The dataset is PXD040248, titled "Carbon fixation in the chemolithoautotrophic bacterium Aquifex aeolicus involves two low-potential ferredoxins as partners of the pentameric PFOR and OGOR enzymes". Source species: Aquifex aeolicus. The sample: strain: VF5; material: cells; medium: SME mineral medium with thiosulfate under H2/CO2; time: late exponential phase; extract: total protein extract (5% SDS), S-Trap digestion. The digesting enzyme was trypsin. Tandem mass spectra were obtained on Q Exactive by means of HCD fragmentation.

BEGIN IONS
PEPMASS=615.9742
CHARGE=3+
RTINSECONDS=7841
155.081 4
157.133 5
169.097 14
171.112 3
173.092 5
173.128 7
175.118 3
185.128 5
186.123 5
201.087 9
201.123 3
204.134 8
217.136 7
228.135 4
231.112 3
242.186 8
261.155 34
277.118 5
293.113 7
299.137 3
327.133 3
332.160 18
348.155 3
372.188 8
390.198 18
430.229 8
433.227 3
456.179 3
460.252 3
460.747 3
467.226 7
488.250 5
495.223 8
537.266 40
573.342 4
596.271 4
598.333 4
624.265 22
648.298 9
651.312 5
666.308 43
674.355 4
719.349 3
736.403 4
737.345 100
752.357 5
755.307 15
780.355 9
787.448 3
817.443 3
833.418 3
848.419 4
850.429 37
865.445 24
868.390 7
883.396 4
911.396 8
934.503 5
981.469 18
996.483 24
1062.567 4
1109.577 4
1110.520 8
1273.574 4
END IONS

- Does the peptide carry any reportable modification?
  No modification to report.

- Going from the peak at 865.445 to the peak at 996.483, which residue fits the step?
  The step is 131.038; methionine (M) has residue mass 131.040 and matches it.

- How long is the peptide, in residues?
  Residue count: 16.

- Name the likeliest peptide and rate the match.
  IKPAYYEMLAEFEGGK
Chance of being right: 0.99

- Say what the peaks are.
  204.13 y2, 261.16 y3, 390.20 y4, 537.27 y5, 666.31 y6, 737.35 y7, 850.43 y8, 981.47 y9, 1110.52 y10, 1273.57 y11, 242.19 b2, 573.34 b5, 736.40 b6, 865.45 b7, 433.23 b7^2, 996.48 b8, 1109.58 b9, 186.12 y2-18, 372.19 y4-18, 648.30 y6-18, 848.42 b7-17, 157.13 int. LA-28, 169.10 int. PA, 173.09 int. AE-28, 185.13 int. LA, 201.09 int. AE, 277.12 int. EF, 293.11 int. YE, 299.14 int. YY-28, 327.13 int. YY, 332.16 int. PAY, 348.16 int. AEF, 456.18 int. YYE, 460.25 int. KPAY, 495.22 int. PAYY, 624.27 int. PAYYE, 755.31 int. PAYYEM

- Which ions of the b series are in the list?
  b2, b5, b6, b7, b8 and b9.

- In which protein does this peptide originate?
  Large ribosomal subunit protein bL31 (rpmE, P58413), residues 50 to 65.

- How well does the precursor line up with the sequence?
  The calculated m/z equals 615.9746; accordingly, the error equals -0.6 ppm.